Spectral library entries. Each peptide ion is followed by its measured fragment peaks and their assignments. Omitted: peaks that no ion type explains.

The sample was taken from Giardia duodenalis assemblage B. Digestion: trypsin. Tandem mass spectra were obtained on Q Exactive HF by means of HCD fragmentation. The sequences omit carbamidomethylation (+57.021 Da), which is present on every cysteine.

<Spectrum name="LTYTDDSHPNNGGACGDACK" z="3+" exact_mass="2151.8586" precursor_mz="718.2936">
<mz_array>187.144 1220.479 969.871 888.340 215.139 837.817 237.123 378.180 1020.395 307.143 722.786 961.358 610.746 780.301 879.829 550.228 710.252 265.118 895.335 197.129 1203.465 960.869 360.194 225.099 1011.889 679.271 781.294 1009.396 820.308 1123.430 670.766 455.152 829.312 1011.388 247.109 289.133 493.210</mz_array>
<intensity_array>100 95 83 79 52 37 36 35 31 24 24 23 19 18 18 17 16 14 13 12 11 11 11 10 10 9 9 9 8 8 6 5 5 5 5 4 4</intensity_array>
<ann>"a2" "y12" "y18^2" "b17^2" "b2" "y16^2" "int. TY-CO" "y3" "y19^2" "y2" "y14^2" "y18-NH3^2" "y12^2" "y15^2" "b17-NH3^2" "y5" "y6" "int. TY" "y9" "b2-H2O" "y12-NH3" "y18-H2O^2" "b3-H2O" "int. SH" "y19-NH3^2" "y13^2" "y7" "y10" "y8-H2O" "y11" "y13-NH3^2" "int. DDSH" "y16-NH3^2" "y19-H2O^2" "y4^2" "y2-H2O" "y4"</ann>
</Spectrum>
Confidence: 99%

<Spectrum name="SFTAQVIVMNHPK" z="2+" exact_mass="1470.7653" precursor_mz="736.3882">
<mz_array>207.113 838.462 235.107 937.530 725.375 318.145 336.156 129.103 244.165 389.184 626.306 1065.588 173.092 301.150 120.081 1136.620 517.239 1048.561 381.225 147.113 495.269 200.103 616.309 1237.661 535.251 110.072 407.193 634.320 228.135 145.097 400.219 482.220 383.148 226.155 524.785 155.082 200.139 708.349 130.086 299.172</mz_array>
<intensity_array>100 87 68 56 53 44 41 38 36 35 31 28 26 26 21 21 18 17 15 15 15 14 14 13 13 13 13 13 11 10 10 9 8 8 8 7 7 7 6 6</intensity_array>
<ann>"a2" "y7" "b2" "y8" "y6" "b3-H2O" "b3" "y1-H2O" "y2" "b4-H2O" "y5" "y9" "int. TA" "int. TAQ" "imm F" "y10" "b5-H2O" "y9-NH3" "y3" "y1" "y4" "int. AQ" "b6-H2O" "y11" "b5" "imm H" "b4" "b6" "int. QV" "int. TA-CO" "int. TAQV" "int. VMNH" "int. MNH" "y2-H2O" "y9-NH3^2" "int. TA-H2O" "int. QV-CO" "y6-NH3" "y1-NH3" "int. AQV"</ann>
</Spectrum>
Confidence: 99%

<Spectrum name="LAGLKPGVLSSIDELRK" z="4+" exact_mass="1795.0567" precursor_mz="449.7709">
<mz_array>129.102 660.368 157.134 947.517 657.378 147.113 545.341 860.481 254.150 130.086 242.150 773.452 185.128 721.419 367.234 561.668 736.467 474.261 430.745 387.232 382.244 303.215</mz_array>
<intensity_array>100 51 39 29 28 23 21 20 19 18 16 15 14 12 10 9 8 8 6 6 6 4</intensity_array>
<ann>"y1-H2O" "y5" "a2" "y8" "y12^2" "y1" "y4" "y7" "int. PGV" "y1-NH3" "b3" "y6" "b2" "y13^2" "int. PGVL" "y16^3" "b8" "y8^2" "y7^2" "y6^2" "int. KPGV" "y2"</ann>
</Spectrum>
Confidence: 99%